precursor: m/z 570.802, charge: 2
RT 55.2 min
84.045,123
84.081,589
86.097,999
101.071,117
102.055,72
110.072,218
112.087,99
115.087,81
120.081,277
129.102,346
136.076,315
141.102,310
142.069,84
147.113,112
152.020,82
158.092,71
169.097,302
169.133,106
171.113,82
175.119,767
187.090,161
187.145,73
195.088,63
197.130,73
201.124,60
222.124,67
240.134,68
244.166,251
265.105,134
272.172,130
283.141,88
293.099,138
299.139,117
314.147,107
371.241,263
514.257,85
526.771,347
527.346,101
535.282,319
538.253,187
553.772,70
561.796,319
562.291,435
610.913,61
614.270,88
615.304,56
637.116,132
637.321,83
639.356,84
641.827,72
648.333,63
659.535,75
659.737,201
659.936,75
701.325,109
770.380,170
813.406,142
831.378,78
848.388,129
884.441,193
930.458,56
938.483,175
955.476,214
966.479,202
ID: APANMERPVR, near certain
Modified residues: none
Theoretical neutral mass: 1139.5870 Da
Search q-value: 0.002
Peak assignments:
* 84.045 = imm E-18
* 102.055 = imm E
* 112.087 = imm R-17
* 141.102 = a2
* 158.092 = y1-17
* 169.097 = b2
* 175.119 = y1
* 222.124 = b3-18
* 240.134 = b3
* 283.141 = internal-PAN
* 371.241 = y3
* 526.771 = y9-17(2+)
* 527.346 = y4
* 535.282 = y9(2+)
* 561.796 = p-18(2+)
* 562.291 = p-17(2+)
* 639.356 = y5-17
* 884.441 = y7-17
* 938.483 = a9
* 955.476 = y8-17
* 966.479 = b9

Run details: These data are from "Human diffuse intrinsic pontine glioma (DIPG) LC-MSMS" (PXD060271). The analysed material came from Homo sapiens. Proteins were cut into peptides with trypsin. Fragmentation was carried out by HCD, with Q Exactive HF as the instrument.